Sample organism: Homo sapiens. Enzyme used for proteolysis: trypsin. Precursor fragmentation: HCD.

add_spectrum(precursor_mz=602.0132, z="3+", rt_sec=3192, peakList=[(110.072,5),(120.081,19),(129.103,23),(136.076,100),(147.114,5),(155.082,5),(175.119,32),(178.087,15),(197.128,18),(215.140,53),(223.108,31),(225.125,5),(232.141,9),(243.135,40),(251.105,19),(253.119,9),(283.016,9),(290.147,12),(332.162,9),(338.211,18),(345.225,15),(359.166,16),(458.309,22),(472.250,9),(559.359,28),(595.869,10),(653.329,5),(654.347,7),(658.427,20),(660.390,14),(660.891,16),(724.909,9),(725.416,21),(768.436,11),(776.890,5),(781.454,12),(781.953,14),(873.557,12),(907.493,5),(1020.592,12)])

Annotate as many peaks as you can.
175.119 is y1 | 232.141 is y2 | 345.225 is y3 | 458.309 is y4 | 559.359 is y5 | 658.427 is y6 | 873.557 is y8 | 595.869 is y11++ | 660.390 is y12++ | 724.909 is y13++ | 781.454 is y14++ | 243.135 is b2 | 225.125 is b2-H2O | 338.211 is b3-H2O | 215.140 is a2 | 120.081 is immonium F | 660.891 is y12++ M+1 | 781.953 is y14++ M+1

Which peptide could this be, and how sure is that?
EILEQ[Deamidated]GLFSKVTLIGR (confidence 99%)